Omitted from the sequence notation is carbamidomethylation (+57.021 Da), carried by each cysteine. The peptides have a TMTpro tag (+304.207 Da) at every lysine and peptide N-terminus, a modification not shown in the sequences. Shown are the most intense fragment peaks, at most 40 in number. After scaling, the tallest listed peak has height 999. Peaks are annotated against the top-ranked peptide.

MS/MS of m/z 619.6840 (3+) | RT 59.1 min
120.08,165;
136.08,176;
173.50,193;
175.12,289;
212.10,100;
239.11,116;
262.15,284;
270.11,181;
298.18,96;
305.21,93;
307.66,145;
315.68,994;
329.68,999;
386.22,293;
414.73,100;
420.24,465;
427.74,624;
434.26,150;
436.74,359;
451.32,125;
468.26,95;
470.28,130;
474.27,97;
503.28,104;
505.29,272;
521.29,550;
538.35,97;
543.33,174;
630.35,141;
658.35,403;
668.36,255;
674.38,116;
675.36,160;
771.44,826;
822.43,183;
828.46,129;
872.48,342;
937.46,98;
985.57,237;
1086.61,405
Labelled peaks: 175.12: y1, 239.11: int(TH), 298.18: int(PTV), 305.21: cleaved tag, 329.68: b3²⁺, 386.22: b4²⁺, 420.24: b1, 427.74: b5-H2O²⁺, 436.74: b5²⁺, 474.27: y4, 503.28: b2-H2O, 521.29: b2, 630.35: a3, 658.35: b3, 674.38: y6, 771.44: b4, 872.48: b5, 985.57: b6, 1086.61: b7
Assignment: DTHLTITPTVLGER, confident
Share of listed intensity explained: 61%
Bond coverage: 10 of 13
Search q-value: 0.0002
Protein match: Sedoheptulokinase (Shpk, A6HGI8)
Species: Rattus norvegicus
Measured neutral mass: 1856.030 Da

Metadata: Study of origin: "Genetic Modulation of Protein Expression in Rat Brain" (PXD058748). The material is from Rattus norvegicus. Recorded for this sample: material: whole brain. Proteolysis was carried out with trypsin. The spectra come from Orbitrap Fusion, and fragmentation was by HCD.